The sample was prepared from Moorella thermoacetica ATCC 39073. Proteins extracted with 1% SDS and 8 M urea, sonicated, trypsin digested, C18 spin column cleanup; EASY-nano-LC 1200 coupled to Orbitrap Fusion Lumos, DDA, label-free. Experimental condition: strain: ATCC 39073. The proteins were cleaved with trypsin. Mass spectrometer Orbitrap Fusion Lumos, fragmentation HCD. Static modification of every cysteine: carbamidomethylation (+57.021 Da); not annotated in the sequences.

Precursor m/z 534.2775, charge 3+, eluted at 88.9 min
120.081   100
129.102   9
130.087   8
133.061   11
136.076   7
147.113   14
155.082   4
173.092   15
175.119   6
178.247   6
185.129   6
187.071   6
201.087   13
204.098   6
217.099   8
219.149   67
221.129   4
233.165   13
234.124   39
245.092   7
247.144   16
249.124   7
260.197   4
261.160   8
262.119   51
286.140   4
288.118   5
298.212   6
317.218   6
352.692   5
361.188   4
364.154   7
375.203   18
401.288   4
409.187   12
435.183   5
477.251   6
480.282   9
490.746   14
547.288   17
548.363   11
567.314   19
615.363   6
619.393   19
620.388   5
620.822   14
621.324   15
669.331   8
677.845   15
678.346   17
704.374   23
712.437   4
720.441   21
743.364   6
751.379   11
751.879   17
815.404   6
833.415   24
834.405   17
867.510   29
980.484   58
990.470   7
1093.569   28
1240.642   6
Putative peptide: VFNFLFEHSYGLK
Match probability: 99%
Calculated monoisotopic mass: 1599.8086 Da
Intensity explained: 72%
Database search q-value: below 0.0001
Source protein: Uncharacterized protein (Moth_0366, Q2RLI9)
Order taken from the database: none
Fragment annotation:
120.08  imm F
129.10  y1-H2O
130.09  y1-NH3
136.08  imm Y
147.11  y1
219.15  a2
233.17  internal FL-CO
234.12  internal FN-CO
247.14  b2
260.20  y2
261.16  internal FL
262.12  internal FN
317.22  y3
352.69  y6^2
361.19  b3
375.20  internal NFL
409.19  internal FNF
480.28  y4
490.75  y8^2
547.29  y9^2
567.31  y5
620.82  y10^2
621.32  y10^2+i
669.33  y11-NH3^2
677.85  y11^2
678.35  y11^2+i
704.37  y6
751.38  y12^2
751.88  y12^2+i
815.40  y7-H2O
833.42  y7
980.48  y8
1093.57  y9
1240.64  y10
Looks chimeric with: AEFTAFLLR, charge 2, m/z 534.30; its peaks: y1 175.12, b2 201.09, y3 401.29, y5 619.39, y6 720.44, y7 867.51